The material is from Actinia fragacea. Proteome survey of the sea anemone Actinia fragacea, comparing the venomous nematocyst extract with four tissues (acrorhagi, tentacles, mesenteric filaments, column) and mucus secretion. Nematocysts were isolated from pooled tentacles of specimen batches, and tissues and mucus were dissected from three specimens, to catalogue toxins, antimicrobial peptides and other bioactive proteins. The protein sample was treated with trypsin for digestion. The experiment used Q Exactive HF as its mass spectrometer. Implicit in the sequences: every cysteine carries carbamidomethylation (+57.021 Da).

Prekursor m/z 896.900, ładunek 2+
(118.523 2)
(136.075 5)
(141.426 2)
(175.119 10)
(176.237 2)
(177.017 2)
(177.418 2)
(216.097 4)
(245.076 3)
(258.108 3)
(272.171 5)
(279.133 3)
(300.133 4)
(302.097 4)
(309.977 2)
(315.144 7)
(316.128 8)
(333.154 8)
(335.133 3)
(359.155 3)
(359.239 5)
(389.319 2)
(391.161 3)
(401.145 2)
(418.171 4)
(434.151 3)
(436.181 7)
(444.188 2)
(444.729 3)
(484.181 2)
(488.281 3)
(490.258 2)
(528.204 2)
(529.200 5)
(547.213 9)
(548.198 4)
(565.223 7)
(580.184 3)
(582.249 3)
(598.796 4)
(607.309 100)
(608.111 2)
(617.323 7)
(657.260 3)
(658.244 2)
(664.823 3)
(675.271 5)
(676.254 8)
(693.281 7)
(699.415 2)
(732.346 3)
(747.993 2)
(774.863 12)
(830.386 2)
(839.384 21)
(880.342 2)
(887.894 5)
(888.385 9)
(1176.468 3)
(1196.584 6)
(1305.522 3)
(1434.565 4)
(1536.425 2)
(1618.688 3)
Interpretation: DEGYDPVERDEEIAR
Confidence: very high, 99%
Formula: C74H113N21O31
Matched intensity: 59%
Backbone bonds with an ion: 11 of 14
Protein match: Nucleobindin-2-like (LOC116300255, A0A6P8IEY0)
Residues: 267-281
Residues whose order the peaks leave open: P6-E8, I13-A14
Ion assignments: {"175.119": "y1", "359.239": "y3", "488.281": "y4", "617.323": "y5", "732.346": "y6", "444.729": "y7 2+", "607.309": "y10 2+", "664.823": "y11 2+", "774.863": "y13 2+", "839.384": "y14 2+", "245.076": "b2", "302.097": "b3", "580.184": "b5", "1176.468": "b10", "1305.522": "b11", "1434.565": "b12", "1618.688": "b14", "1196.584": "y10-NH3", "598.796": "y10-NH3 2+", "830.386": "y14-H2O 2+", "887.894": "p-H2O 2+", "888.385": "p-NH3 2+", "136.075": "immonium Y"}